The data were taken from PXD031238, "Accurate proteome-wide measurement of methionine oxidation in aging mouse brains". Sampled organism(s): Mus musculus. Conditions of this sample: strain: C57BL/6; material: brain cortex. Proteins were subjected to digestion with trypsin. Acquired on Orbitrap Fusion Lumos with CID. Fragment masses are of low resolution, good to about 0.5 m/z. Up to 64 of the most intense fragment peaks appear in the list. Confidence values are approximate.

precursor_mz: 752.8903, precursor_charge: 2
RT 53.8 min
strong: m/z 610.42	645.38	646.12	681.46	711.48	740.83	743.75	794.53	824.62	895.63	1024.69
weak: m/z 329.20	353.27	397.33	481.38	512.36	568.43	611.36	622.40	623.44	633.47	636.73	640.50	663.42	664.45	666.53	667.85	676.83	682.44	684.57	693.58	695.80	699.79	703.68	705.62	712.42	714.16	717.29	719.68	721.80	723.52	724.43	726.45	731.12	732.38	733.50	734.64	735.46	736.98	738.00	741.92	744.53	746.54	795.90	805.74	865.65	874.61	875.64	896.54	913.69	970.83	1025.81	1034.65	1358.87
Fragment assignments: y(3) (397.33) | y(4) (512.36) | y(5) (640.50) | y(6) (711.48) | y(7) (824.62) | y(8) (895.63) | y(9) (1024.69) | y(11)++ (633.47) | b(3) (353.27) | b(4) (481.38) | b(5) (610.42) | b(6) (681.46) | b(7) (794.53) | b(8) (865.65) | b(12) (1358.87) | y(5)-H2O (622.40) | y(5)-NH3 (623.44) | y(6)-H2O (693.58) | b(6)-H2O (663.42) | b(6)-NH3 (664.45) | precursor-H2O++ (743.75) | b(5) iso1 (611.36) | b(6) iso1 (682.44) | y(6) iso1 (712.42) | y(8) iso1 (896.54) | y(9) iso1 (1025.81)
Hits:
1. [-17.0265]-QQLQEALAQDLHK 0.99
Mods: cyclisation to pyroglutamate on the N-terminus; Chemical formula: C65H105N19O22; Error: -1.4 ppm; Intensity explained: 46%; Backbone bonds with an ion: 10 of 12; Protein: Aldehyde dehydrogenase family 3 member B1 (Aldh3b1, Q80VQ0); Residues: 42-54; Neutral mass: 1503.766 Da